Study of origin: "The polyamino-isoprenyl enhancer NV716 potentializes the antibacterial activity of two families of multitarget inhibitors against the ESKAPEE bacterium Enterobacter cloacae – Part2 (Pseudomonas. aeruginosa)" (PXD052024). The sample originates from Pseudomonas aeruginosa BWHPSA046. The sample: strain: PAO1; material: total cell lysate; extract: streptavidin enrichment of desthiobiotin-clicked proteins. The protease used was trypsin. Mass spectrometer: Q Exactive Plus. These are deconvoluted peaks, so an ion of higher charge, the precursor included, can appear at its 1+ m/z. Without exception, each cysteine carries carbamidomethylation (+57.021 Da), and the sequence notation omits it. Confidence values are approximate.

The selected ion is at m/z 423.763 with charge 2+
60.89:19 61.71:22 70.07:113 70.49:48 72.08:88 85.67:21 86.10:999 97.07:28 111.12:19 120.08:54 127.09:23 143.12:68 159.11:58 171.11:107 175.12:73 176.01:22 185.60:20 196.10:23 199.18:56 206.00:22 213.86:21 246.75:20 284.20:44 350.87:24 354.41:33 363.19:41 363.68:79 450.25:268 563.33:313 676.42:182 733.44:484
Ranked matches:
* LGLIQFR - 98%
Modifications: none; Calculated monoisotopic mass: 845.5123 Da; Intensity explained: 76%; Bond coverage: 5 of 6; Residues the ladder does not order: Q5-F6
Assignments: imm(L/I) (86.10); imm(F) (120.08); a2 (143.12); b2 (171.11); y1 (175.12); b3 (284.20); y3 (450.25); y4 (563.33); y5 (676.42); y6 (733.44)